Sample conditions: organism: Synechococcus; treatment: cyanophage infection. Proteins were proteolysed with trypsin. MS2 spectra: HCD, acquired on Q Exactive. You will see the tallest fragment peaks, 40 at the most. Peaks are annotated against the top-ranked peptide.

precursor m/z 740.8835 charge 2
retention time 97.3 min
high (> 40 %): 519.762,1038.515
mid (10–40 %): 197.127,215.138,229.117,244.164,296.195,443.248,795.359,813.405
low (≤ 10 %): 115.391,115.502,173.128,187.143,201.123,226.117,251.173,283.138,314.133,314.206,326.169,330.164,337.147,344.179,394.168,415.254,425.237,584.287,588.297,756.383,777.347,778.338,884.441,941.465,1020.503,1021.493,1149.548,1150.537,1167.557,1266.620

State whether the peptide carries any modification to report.
No, none to report.

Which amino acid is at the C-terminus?
K (lysine).

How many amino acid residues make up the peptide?
It has 15 residues.

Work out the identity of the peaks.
{"y2 +PK": 244.164, "y5 +NTE": 588.297, "y7 +PA": 756.383, "y8 +G": 813.405, "y9 +A": 884.441, "y10 +G": 941.465, "y11 +P": 1038.515, "y11++": 519.762, "y12 +E": 1167.557, "y12++": 584.287, "y13 +V": 1266.620, "b2 +LT": 215.138, "b3 +V": 314.206, "b4 +E": 443.248, "y11-H2O": 1020.503, "y11-NH3": 1021.493, "y12-H2O": 1149.548, "y12-NH3": 1150.537, "b2-H2O": 197.127, "b3-H2O": 296.195, "b4-H2O": 425.237, "a2": 187.143, "a4": 415.254, "TV-CO internal": 173.128, "TV internal": 201.123, "PGA internal": 226.117, "VE internal": 229.117, "PAN internal": 283.138, "VEP internal": 326.169, "TVE internal": 330.164}

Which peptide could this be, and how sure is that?
- LTVEPGAGPANTEPK	99%